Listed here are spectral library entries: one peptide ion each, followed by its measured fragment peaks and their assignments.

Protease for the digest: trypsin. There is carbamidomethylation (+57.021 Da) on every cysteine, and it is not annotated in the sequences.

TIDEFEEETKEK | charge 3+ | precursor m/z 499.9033
101.071 Th / 8
102.055 Th / 5 immonium E
104.053 Th / 5
115.087 Th / 6
120.081 Th / 27 immonium F
129.102 Th / 23 y1-H2O
130.086 Th / 7 y1-NH3
136.076 Th / 11
142.122 Th / 5
143.081 Th / 4
143.118 Th / 9
147.113 Th / 13 y1
157.133 Th / 4
171.113 Th / 5
175.119 Th / 5
181.060 Th / 5
187.144 Th / 100 a2
203.121 Th / 7
214.750 Th / 6
215.139 Th / 10 b2
217.082 Th / 24 int DE-CO
230.150 Th / 4 int TK
231.114 Th / 4
245.076 Th / 27 int DE
249.123 Th / 9 int EF-CO
258.144 Th / 5 y2-H2O
276.155 Th / 5 y2
277.118 Th / 9 int EF
404.249 Th / 5 y3
505.298 Th / 8 y4
520.249 Th / 9 y8++
575.765 Th / 5 y9-H2O++
634.338 Th / 8 y5
642.285 Th / 7 y10++
745.373 Th / 4 y6-H2O
763.382 Th / 15 y6
874.414 Th / 6 y7-H2O
892.424 Th / 16 y7
1039.492 Th / 13 y8
1105.572 Th / 5
Est. probability: 0.99

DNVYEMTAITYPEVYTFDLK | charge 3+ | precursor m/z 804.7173
110.071 Th / 7
120.081 Th / 33 immonium F
129.102 Th / 16 y1-H2O
130.086 Th / 8 y1-NH3
136.075 Th / 100 immonium Y
147.113 Th / 18 y1
173.128 Th / 6
175.119 Th / 9
183.149 Th / 12
199.107 Th / 13 int PE-CO
199.180 Th / 11
201.123 Th / 14 int EV-CO
211.143 Th / 6
212.066 Th / 10 b2-H2O
215.138 Th / 11 int IT
227.102 Th / 24 int PE
228.134 Th / 9
229.118 Th / 11 int EV
230.077 Th / 63 b2
237.123 Th / 8 int TY-CO
260.196 Th / 17 y2
265.118 Th / 6 int TY
293.112 Th / 11 int YE
326.170 Th / 13 int PEV
329.144 Th / 24 b3
489.233 Th / 9 int YPEV
522.291 Th / 8 y4
532.285 Th / 12
556.285 Th / 18 y9++
621.251 Th / 7 b5
623.338 Th / 16 y5
786.402 Th / 26 y6
852.368 Th / 12
885.468 Th / 17 y7
906.368 Th / 7 b8-H2O
1014.512 Th / 9 y8
1111.565 Th / 70 y9
1257.602 Th / 9 y10-NH3
1274.637 Th / 8 y10
1375.661 Th / 11
Est. probability: 0.99

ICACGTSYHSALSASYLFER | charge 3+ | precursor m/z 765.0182
110.071 Th / 26 immonium H
120.081 Th / 19 immonium F
131.118 Th / 70
133.043 Th / 22 immonium C(cam)
136.076 Th / 32 immonium Y
157.133 Th / 18
159.091 Th / 28
175.119 Th / 32 y1
183.112 Th / 31
202.082 Th / 25
204.080 Th / 28 int CA-CO
214.752 Th / 20
230.077 Th / 27
232.074 Th / 29 int CA
246.126 Th / 35 a2
254.149 Th / 30
257.095 Th / 32
274.121 Th / 90 b2
345.158 Th / 21 b3
451.229 Th / 20 y3
457.243 Th / 17
530.219 Th / 24
690.847 Th / 29 y12++
727.376 Th / 17 y5
777.295 Th / 18
814.406 Th / 36 y6
864.328 Th / 18
885.445 Th / 35 y7
887.450 Th / 51
894.929 Th / 29 y16++
972.476 Th / 90 y8
974.945 Th / 45 y17++
1000.531 Th / 54
1001.957 Th / 23 y18-NH3++
1010.463 Th / 100 y18++
1085.561 Th / 48 y9
1090.477 Th / 48 y19++
1156.598 Th / 49 y10
1243.630 Th / 86 y11
1380.687 Th / 48 y12
Est. probability: 0.99